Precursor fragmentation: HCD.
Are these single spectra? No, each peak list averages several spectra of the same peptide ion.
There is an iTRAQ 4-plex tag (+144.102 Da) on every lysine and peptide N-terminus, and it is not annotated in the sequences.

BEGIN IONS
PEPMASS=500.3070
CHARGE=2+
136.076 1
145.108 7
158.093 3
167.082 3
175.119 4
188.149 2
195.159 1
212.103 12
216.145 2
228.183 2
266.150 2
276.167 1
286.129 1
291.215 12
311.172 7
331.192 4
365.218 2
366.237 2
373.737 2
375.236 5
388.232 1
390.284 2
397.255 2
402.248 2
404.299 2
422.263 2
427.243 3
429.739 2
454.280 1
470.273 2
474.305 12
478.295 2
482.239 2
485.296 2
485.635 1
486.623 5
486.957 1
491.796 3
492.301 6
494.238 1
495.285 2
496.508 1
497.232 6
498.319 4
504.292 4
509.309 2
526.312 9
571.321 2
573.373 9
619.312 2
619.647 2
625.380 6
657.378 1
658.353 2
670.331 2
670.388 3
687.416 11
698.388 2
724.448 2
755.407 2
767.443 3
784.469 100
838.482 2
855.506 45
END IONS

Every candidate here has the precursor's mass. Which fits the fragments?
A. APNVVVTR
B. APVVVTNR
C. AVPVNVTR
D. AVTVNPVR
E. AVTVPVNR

A, namely APNVVVTR.

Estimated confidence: 99%
Explained peaks: {"cleaved tag": 145.108, "y1-NH3": 158.093, "y1": 175.119, "a1": 188.149, "internal-PN": 212.103, "b1": 216.145, "y2": 276.167, "internal-PNV": 311.172, "y3": 375.236, "b3": 427.243, "y4": 474.305, "precursor-NH3^2": 491.796, "a4": 498.319, "internal-PNVVV": 509.309, "b4": 526.312, "y5": 573.373, "b5": 625.380, "y6-NH3": 670.388, "y6": 687.416, "b6": 724.448, "y7-NH3": 767.443, "y7": 784.469}